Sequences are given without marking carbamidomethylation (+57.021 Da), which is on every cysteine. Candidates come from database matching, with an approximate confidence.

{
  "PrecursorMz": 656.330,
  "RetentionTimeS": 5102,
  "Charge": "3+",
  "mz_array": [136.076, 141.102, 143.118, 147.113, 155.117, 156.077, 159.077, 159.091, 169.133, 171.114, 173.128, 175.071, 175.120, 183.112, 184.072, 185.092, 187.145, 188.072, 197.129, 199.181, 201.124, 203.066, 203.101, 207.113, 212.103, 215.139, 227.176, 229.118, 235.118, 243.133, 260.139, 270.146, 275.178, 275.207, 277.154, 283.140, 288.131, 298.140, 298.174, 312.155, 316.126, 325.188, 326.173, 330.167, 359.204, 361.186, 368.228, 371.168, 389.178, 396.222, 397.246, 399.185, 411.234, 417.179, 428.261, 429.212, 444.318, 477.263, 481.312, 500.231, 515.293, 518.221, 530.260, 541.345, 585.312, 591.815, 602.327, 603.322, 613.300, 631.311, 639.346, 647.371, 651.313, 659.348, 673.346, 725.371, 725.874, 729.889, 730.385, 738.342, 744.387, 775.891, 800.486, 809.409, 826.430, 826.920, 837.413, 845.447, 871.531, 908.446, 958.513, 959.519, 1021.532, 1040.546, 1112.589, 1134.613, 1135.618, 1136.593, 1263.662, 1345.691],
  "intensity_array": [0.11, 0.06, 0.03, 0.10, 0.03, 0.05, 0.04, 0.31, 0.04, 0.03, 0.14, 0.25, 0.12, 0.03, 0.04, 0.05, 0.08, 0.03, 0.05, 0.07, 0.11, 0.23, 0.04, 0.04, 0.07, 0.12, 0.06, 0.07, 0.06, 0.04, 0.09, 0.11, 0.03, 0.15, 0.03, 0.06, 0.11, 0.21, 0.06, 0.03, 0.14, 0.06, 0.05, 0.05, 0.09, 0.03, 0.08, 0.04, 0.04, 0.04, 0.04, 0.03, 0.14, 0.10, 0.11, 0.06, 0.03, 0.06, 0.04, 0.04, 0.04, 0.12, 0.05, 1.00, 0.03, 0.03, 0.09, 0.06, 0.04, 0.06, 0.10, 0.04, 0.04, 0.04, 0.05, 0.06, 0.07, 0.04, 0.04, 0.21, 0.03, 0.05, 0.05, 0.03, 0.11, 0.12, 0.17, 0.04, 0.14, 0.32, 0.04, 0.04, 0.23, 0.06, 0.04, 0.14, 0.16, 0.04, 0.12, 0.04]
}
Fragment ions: nothing assigned
Match: no peptide assigned
Observed mass: 1965.968 Da

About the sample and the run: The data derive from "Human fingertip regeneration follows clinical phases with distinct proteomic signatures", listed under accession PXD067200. Origin (species): Homo sapiens. Human fingertip amputations were treated with a silicone finger cap with a reservoir from which wound fluid was collected at regular intervals during regeneration. Wound fluid proteomes were profiled by gel-based LC-MS/MS to characterize four clinically defined regeneration phases (coagulation, hypergranulation, proliferation, epithelialization). Each wound fluid sample was separated on a gel and cut into several regions that were measured separately. Sample details: material: wound fluid; clinical group: fingertip amputation wound; treatment: silicone finger cap. Proteolytic enzyme: trypsin. Spectra from Q Exactive HF.